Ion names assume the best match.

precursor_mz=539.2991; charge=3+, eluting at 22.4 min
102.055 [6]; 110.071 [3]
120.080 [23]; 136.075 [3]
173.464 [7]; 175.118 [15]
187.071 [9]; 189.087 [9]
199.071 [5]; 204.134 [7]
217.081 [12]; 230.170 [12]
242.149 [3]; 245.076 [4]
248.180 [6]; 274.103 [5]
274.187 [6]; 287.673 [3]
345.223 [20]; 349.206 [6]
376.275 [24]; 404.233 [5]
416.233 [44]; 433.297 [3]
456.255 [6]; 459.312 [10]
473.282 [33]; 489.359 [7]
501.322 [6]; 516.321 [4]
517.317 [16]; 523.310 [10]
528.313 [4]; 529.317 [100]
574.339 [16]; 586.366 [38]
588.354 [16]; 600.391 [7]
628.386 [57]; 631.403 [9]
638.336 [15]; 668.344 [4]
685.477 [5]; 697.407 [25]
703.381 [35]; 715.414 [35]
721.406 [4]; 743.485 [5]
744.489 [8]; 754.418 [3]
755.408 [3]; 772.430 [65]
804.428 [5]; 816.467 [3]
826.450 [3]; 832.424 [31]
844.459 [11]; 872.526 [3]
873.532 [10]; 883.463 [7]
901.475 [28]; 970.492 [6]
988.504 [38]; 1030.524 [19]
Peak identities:
102.055  imm(E)
175.118  y1
187.071  internal-EG
189.087  internal-SE-CO
199.071  internal-SE-H2O
217.081  internal-SE
230.170  cleaved tag
242.149  internal-LQ
274.103  internal-SEG
274.187  y2
345.223  y3
349.206  y6-H2O++
416.233  b2
456.255  y4-NH3
473.282  y4
501.322  a3
529.317  b3
586.366  y5
600.391  a4
628.386  b4
697.407  b5-H2O
715.414  b5
754.418  y7-H2O
755.408  y7-NH3
772.430  y7
816.467  a6
826.450  b6-H2O
844.459  b6
883.463  b7-H2O
901.475  b7
970.492  y9-H2O
988.504  y9
1030.524  b8
Suggested sequence: [TMT6plex]-ADLVSEGELQAVR (99%)
Modified residues: a TMT 6/10/11-plex tag on the N-terminus | Monoisotopic mass: 1614.8780 Da | Precursor mass error: -1.6 ppm | Intensity explained: 68% | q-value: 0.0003 | Organism: Chaetomium thermophilum | Neutral mass: 1614.875 Da | Residues whose order the peaks leave open: A1-D2
Likely also present: [TMT6plex]-SSLADEFDM[Oxidation]K[TMT6plex], 3+, precursor 539.61. Ions: y1 376.275, b2 404.233, b3 517.317, y2 523.310, b4 588.354, y3 638.336, b5 703.381, b6 832.424

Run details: Organism of origin: Thermochaetoides thermophila. Proteins were subjected to digestion with trypsin. Acquired on Q Exactive Plus with HCD.